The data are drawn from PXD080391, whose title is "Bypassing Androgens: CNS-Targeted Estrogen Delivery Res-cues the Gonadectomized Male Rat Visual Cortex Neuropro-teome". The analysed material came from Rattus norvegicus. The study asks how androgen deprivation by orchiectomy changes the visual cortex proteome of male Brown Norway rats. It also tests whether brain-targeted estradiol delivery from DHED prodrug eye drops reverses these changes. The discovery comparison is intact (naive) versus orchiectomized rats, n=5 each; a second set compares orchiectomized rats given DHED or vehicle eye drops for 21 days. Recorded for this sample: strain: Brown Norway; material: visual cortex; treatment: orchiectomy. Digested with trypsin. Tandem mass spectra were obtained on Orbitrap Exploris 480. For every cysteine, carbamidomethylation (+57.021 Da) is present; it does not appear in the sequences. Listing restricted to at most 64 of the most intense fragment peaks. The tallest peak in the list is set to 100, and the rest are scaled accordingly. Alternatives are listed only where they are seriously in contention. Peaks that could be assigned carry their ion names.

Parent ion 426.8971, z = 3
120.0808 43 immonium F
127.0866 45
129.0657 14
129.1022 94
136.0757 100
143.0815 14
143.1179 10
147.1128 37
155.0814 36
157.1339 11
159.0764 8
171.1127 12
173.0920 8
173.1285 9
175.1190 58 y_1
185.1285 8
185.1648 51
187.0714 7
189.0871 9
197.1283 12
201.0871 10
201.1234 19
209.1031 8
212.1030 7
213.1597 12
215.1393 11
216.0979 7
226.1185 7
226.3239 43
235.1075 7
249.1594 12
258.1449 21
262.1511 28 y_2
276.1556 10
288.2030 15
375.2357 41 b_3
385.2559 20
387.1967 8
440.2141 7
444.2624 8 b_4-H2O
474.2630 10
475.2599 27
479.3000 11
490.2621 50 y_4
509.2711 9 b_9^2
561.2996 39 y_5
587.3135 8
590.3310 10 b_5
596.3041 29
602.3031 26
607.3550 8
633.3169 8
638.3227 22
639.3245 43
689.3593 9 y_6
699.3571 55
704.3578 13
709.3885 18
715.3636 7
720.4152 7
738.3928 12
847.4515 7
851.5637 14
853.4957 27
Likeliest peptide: KVFSQQADLSR, 99%
PTMs: none
Chemical formula: C55H91N17O18
Monoisotopic mass: 1277.6728 Da
Explained intensity: 22%
Backbone bonds with an ion: 6 of 10
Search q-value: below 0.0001
Neutral mass: 1277.669 Da
Order not fixed by the main ion series: K1-F3, S4-Q5, D8-L9